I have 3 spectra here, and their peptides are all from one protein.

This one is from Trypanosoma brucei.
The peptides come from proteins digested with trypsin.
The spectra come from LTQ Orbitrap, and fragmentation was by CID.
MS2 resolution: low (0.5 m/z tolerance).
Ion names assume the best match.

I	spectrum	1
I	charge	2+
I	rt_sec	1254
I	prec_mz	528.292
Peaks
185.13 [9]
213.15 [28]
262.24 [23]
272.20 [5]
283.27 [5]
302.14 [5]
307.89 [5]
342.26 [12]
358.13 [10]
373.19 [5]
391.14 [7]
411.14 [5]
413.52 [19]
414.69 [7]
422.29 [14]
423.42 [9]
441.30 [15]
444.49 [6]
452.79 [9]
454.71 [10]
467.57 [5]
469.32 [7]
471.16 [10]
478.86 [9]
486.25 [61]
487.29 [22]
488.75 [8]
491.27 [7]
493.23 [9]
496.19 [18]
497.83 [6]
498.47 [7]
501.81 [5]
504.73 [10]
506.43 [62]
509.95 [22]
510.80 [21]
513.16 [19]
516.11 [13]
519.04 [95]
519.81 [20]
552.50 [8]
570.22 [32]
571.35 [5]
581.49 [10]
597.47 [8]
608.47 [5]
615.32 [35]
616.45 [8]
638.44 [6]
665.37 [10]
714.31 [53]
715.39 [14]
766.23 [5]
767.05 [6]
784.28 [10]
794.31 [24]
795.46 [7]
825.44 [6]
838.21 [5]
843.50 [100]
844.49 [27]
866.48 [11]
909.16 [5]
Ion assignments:
* 486.25 = y5
* 615.32 = y6
* 714.31 = y7
* 843.50 = y8
* 422.29 = y8^2
* 478.86 = y9^2
* 213.15 = b2
* 342.26 = b3
* 441.30 = b4
* 570.22 = b5
* 469.32 = y5-NH3
* 825.44 = y8-H2O
* 185.13 = a2
* 519.04 = parent-H2O^2
* 487.29 = y5 M+1
* 571.35 = b5 M+1
* 616.45 = y6 M+1
* 715.39 = y7 M+1
* 844.49 = y8 M+1
Peptide matches:
#1 VLEVEPGNAK 0.99

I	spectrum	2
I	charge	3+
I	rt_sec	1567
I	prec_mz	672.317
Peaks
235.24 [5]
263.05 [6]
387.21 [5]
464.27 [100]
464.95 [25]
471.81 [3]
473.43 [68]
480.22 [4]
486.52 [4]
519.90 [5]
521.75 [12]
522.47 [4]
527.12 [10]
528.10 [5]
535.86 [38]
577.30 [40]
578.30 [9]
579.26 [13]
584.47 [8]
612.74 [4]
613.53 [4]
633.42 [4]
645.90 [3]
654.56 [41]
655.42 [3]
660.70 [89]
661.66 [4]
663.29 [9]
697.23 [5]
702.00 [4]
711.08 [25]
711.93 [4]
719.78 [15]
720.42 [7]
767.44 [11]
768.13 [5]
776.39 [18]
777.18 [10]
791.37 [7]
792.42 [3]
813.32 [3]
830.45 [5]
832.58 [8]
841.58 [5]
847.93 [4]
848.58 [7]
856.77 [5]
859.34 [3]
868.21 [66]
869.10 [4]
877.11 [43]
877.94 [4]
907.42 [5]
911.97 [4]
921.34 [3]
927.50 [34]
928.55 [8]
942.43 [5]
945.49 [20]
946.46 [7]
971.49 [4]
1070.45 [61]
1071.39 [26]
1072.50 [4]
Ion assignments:
* 464.27 = y3
* 577.30 = y4
* 791.37 = y6
* 848.58 = y7
* 945.49 = y8
* 473.43 = y8^2
* 841.58 = y15^2
* 877.11 = y16^2
* 263.05 = b2
* 942.43 = b9
* 471.81 = b9^2
* 1070.45 = b10
* 535.86 = b10^2
* 584.47 = b11^2
* 612.74 = b12^2
* 663.29 = b13^2
* 719.78 = b14^2
* 776.39 = b15^2
* 830.45 = y7-H2O
* 927.50 = y8-H2O
* 832.58 = y15-H2O^2
* 654.56 = b13-H2O^2
* 711.08 = b14-H2O^2
* 767.44 = b15-H2O^2
* 235.24 = a2
* 527.12 = b10-H2O^2 or b10-NH3^2
* 578.30 = y4 M+1
* 792.42 = y6 M+1
* 928.55 = y8-H2O M+1
* 946.46 = y8 M+1
* 1071.39 = b10 M+1
Peptide matches:
#1 VYAGPHSDDQPGTLLC(cam)ER 0.99

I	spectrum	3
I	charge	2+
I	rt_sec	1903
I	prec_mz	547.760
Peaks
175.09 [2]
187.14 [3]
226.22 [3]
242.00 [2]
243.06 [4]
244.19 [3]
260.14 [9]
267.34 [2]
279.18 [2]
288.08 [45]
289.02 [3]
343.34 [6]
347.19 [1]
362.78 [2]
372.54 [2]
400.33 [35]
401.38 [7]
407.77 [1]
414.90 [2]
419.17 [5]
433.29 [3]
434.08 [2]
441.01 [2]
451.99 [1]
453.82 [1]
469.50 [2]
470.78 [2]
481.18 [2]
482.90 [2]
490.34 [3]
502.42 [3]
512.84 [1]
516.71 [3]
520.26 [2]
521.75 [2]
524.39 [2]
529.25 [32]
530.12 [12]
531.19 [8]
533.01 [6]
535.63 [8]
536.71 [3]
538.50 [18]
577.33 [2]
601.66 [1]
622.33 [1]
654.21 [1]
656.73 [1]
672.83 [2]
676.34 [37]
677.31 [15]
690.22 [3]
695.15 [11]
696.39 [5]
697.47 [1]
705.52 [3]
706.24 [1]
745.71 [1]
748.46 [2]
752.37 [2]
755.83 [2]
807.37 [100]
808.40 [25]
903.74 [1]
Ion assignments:
* 175.09 = y1
* 343.34 = y3
* 400.33 = y4
* 529.25 = y5
* 676.34 = y6
* 807.37 = y7
* 288.08 = b2
* 419.17 = b3
* 695.15 = b5
* 752.37 = b6
* 260.14 = a2
* 538.50 = parent-H2O^2
* 401.38 = y4 M+1
* 530.12 = y5 M+1
* 808.40 = y7 M+1
Peptide matches:
#1 TWMFEGPAR 0.99

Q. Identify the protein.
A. peptidylprolyl isomerase (Tb10.61.0180, Q387Q5).

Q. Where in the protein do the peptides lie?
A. VYAGPHSDDQPGTLLCER (180-197), TWMFEGPAR (264-272), VLEVEPGNAK (354-363).

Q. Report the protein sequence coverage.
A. In residues: 37 of 425, or 9%.